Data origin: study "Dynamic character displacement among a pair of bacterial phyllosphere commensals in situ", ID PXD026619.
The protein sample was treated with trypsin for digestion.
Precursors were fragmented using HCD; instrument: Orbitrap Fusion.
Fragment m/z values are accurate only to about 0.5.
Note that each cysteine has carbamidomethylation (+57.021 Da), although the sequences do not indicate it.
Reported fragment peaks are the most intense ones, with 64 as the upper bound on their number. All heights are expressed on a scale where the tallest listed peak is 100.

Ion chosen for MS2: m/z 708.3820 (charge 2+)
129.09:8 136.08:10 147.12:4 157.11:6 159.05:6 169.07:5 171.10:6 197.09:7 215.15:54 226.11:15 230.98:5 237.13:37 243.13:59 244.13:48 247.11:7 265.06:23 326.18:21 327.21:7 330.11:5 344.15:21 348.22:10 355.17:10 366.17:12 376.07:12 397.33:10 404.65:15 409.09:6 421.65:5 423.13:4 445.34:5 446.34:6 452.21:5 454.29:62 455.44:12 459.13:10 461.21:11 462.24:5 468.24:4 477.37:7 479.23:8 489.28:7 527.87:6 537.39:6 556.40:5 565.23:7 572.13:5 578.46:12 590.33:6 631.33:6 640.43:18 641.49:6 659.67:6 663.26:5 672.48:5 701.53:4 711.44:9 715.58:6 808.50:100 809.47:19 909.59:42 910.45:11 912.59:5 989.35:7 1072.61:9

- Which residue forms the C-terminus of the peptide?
  Lysine (K)

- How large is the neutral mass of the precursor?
  Result 1414.749 Da; calc: (m/z − 1.00728) × 2.

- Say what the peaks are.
  y7 (808.50); y4 (454.29); b2 (243.13); a2 (215.15); y8 (909.59); b3-18 (326.18); b3 (344.15); y7 13C (809.47); y5 (640.43); y2-18 (226.11); y7^2+ (404.65); y10-18^2+ (578.46); y8 13C (910.45); immonium Y (136.08); y9 (1072.61); y6 (711.44); a4 (479.23); y1-18 (129.09); b4-18 (489.28); immonium W (159.05); y5 13C (641.49); b5-18 (590.33); y1 (147.12)

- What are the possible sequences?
  1) LETYTPAWPLPK (0.99)